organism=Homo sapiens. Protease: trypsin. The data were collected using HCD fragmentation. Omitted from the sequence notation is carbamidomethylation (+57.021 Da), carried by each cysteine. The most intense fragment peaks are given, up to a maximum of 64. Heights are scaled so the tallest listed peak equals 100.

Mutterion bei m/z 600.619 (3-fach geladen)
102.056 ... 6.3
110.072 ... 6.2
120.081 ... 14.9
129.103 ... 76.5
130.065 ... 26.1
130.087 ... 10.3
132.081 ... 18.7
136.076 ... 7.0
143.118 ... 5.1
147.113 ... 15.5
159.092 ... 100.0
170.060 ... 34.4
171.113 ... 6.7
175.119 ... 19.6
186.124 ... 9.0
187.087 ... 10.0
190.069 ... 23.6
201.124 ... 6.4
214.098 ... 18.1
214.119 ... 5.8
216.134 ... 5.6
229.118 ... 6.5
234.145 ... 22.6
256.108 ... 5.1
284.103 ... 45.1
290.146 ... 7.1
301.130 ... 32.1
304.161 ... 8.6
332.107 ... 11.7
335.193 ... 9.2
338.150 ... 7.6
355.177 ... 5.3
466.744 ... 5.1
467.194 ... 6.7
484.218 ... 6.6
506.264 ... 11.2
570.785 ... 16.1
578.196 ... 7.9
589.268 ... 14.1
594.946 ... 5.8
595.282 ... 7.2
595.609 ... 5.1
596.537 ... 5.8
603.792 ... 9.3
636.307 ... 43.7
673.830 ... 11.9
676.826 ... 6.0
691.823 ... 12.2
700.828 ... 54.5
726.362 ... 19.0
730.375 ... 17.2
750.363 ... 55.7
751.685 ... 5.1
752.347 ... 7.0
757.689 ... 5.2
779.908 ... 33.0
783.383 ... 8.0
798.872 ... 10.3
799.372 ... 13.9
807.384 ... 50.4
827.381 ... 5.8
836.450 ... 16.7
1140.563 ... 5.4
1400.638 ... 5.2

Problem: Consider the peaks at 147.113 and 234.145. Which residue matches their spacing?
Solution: The observed gap, 87.032, agrees with the residue mass of serine (S), 87.032.

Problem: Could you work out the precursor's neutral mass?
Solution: 1798.835 Da, from (m/z − 1.00728) × 3.

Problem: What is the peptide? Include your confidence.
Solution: WNVEMESSRFQATSK
Assignment confidence: very high

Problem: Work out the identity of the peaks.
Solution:
102.06,E immonium
120.08,F immonium
129.10,y1-H2O
130.09,y1-NH3
147.11,y1
159.09,W immonium
186.12,int NV-CO
201.12,int VE-CO
214.12,int NV
216.13,y2-H2O
229.12,int VE
234.15,y2
284.10,b2-NH3
301.13,b2
335.19,y3
506.26,y9(2+)
570.79,y10(2+)
594.95,p-NH3(3+)
595.28,p-NH3(3+) 13C
636.31,y11(2+)
691.82,y12-H2O(2+)
700.83,y12(2+)
750.36,y13(2+)
798.87,y14-NH3(2+)
799.37,y14-NH3(2+) 13C
807.38,y14(2+)
1140.56,y10
1400.64,y12

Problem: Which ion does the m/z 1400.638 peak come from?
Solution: m/z 1400.638 is y12: the last 12 residues (EMESSRFQATSK), charge 1+.

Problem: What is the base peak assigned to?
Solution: The peak at m/z 159.092 belongs to W immonium, i.e. the immonium ion of tryptophan.